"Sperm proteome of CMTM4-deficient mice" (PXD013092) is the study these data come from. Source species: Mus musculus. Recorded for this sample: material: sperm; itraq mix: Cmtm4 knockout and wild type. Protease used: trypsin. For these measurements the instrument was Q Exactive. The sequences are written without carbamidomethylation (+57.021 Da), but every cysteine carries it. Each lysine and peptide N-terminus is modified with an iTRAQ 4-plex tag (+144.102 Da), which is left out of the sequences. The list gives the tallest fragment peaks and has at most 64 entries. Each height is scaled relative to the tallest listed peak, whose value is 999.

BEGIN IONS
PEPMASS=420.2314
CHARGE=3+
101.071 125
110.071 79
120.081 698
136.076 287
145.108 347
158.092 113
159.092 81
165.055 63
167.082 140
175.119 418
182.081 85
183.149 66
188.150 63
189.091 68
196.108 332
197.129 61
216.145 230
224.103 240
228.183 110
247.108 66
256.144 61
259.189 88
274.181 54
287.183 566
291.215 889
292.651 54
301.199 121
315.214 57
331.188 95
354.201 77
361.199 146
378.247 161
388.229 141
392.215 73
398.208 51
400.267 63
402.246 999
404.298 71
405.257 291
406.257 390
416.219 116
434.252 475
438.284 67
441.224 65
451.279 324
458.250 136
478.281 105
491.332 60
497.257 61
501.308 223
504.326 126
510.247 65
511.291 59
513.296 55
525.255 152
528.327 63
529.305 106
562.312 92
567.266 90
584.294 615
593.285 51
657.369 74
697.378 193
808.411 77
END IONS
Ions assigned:
* 101.07 = immonium Q
* 120.08 = immonium F
* 145.11 = tag ion
* 158.09 = y1-NH3
* 159.09 = immonium W
* 167.08 = int(S[-18.0106]P)
* 175.12 = y1
* 188.15 = a1
* 216.15 = b1
* 224.10 = int(GS[-18.0106]P)
* 259.19 = a2
* 287.18 = b2
* 292.65 = y5++
* 361.20 = y2
* 406.26 = a3
* 434.25 = b3
* 441.22 = y3-NH3
* 458.25 = y3
* 510.25 = y4-NH3
* 562.31 = b4
* 567.27 = y5-NH3
* 584.29 = y5
* 697.38 = y6
* 808.41 = y7-NH3
Candidate: AAFQLGS[-18.0106]PWR (good)
Modified residues: dehydration on S7 | Elemental formula: C57[13C]3H87N16[15N]O13 | Precursor error: -1.3 ppm | Share of listed intensity explained: 48% | Cleavages seen: 8 of 9 | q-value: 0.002 | Protein: Aldehyde dehydrogenase, mitochondrial (Aldh2, P47738) | Location: 87-96 | Species: Mus musculus | Precursor neutral mass: 1257.672 Da